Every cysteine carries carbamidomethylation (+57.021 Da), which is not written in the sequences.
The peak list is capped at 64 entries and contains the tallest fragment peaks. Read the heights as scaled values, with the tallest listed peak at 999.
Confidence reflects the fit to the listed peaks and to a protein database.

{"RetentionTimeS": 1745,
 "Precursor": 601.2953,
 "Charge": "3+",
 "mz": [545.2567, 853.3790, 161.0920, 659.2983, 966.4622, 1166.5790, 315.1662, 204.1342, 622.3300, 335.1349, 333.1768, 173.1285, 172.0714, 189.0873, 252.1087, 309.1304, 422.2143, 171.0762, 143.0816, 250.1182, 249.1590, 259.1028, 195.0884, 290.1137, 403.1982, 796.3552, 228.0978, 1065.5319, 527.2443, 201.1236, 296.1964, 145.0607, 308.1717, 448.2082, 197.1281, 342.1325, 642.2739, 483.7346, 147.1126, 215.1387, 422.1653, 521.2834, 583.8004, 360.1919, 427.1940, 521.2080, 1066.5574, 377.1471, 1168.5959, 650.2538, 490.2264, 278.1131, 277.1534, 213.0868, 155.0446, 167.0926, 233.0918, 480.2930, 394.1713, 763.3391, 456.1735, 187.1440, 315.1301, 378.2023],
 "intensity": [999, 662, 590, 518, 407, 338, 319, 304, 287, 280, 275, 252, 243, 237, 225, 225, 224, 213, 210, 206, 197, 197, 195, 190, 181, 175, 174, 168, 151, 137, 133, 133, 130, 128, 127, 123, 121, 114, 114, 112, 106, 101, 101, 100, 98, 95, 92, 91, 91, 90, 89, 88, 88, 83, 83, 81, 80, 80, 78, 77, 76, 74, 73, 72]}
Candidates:
#1 TSGNYITVIGHNPDEGK, near certain, 99%
Formula: C77H120N22O28 | Precursor mass error: -0.1 ppm | Matched intensity: 81% | Bond coverage: 12 of 16 | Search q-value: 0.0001 | From protein: Uncharacterized protein (MMYC01_202458, A0A175WC50) | Protein positions: 129-145 | Protein's organism: Madurella mycetomatis | Precursor neutral mass: 1800.864 Da | Order not shown by the fragments: T1-S2, G3-I6
Peak assignments: 147.1126 -> y1, 204.1342 -> y2, 333.1768 -> y3, 167.0926 -> y3^2+, 448.2082 -> y4, 545.2567 -> y5, 659.2983 -> y6, 796.3552 -> y7, 853.3790 -> y8, 427.1940 -> y8^2+, 966.4622 -> y9, 483.7346 -> y9^2+, 1065.5319 -> y10, 1166.5790 -> y11, 189.0873 -> b2, 315.1662 -> y3-H2O, 527.2443 -> y5-H2O, 642.2739 -> y6-NH3, 171.0762 -> b2-H2O, 228.0978 -> b3-H2O, 161.0920 -> a2, 145.0607 -> int SG, 172.0714 -> int GN, 173.1285 -> int TV-CO, 187.1440 -> int IT-CO, 195.0884 -> int GH, 197.1281 -> int IT-H2O, 201.1236 -> int TV, 213.0868 -> int PD, 215.1387 -> int IT, 249.1590 -> int YI-CO, 250.1182 -> int NY-CO, 252.1087 -> int HN, 259.1028 -> int SGN, 277.1534 -> int YI, 278.1131 -> int NY, 308.1717 -> int IGH, 309.1304 -> int GHN, 335.1349 -> int GNY, 360.1919 -> int YIT-H2O, 378.2023 -> int YIT, 422.1653 -> int SGNY, 422.2143 -> int IGHN, 456.1735 -> int NPDE

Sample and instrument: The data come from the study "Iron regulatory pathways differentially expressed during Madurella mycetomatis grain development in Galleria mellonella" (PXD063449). Sample origin: Madurella mycetomatis. Sample conditions: strain: MM55; material: mycelia; treatment: iron limitation; time: 7 days; medium: iron-deplete yeast nitrogen base with glucose and glutamine, pH 6.5; extract: SDS lysate, FASP tryptic digest. The digest was prepared with trypsin. Precursors were fragmented using HCD; instrument: Q Exactive.